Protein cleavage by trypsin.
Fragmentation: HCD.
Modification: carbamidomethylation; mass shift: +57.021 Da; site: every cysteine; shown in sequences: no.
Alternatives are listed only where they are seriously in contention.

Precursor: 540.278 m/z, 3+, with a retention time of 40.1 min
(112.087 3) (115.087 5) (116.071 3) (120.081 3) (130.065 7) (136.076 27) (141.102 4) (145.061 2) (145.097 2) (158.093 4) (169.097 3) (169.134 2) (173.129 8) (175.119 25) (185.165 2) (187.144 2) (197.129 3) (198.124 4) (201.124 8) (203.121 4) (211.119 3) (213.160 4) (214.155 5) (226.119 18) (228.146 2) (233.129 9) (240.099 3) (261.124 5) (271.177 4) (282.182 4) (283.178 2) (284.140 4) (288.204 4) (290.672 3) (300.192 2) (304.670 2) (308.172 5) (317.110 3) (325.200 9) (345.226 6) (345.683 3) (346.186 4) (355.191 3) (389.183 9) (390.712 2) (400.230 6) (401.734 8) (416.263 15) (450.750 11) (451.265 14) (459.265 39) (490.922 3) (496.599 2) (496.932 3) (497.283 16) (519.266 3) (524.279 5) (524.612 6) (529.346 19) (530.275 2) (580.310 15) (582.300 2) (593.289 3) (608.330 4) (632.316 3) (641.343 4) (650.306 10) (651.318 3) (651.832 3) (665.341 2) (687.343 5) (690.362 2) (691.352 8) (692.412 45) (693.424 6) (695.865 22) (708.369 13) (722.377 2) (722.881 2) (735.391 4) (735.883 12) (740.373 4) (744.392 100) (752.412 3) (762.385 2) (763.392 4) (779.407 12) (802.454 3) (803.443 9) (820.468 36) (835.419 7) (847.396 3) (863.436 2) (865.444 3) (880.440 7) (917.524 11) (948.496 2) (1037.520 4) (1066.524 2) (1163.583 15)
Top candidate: MPARPWTAQEYLR
Estimated confidence: confident, 99%
Formula: C73H111N21O19S
Calculated mass: 1617.8086 Da
Share of listed intensity explained: 39%
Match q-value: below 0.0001
Assignments: Imm-R-17 112.087, Imm-Y 136.076, y1-17 158.093, y1 175.119, y2-17 271.177, y2 288.204, PAR internal 325.200, y5-18^2 345.683, y3 451.265, y12^3 496.599, y12^3 M+1 496.932, y4 580.310, y9^2 582.300, PARPW internal 608.330, y10-17^2 651.832, y5-18 690.362, y11^2 695.865, y5 708.369, y12-18^2 735.391, y12-17^2 735.883, y12^2 744.392, y6-17 762.385, y6 779.407, y7-17 863.436, y8 1066.524, y9 1163.583
Further peaks fit a co-eluting peptide: YPQYLAGIR (2+, m/z 540.80): b2 261.124, y3 345.226, b3 389.183, y4 416.263, y5 529.346, y6 692.412, y7 820.468, y8 917.524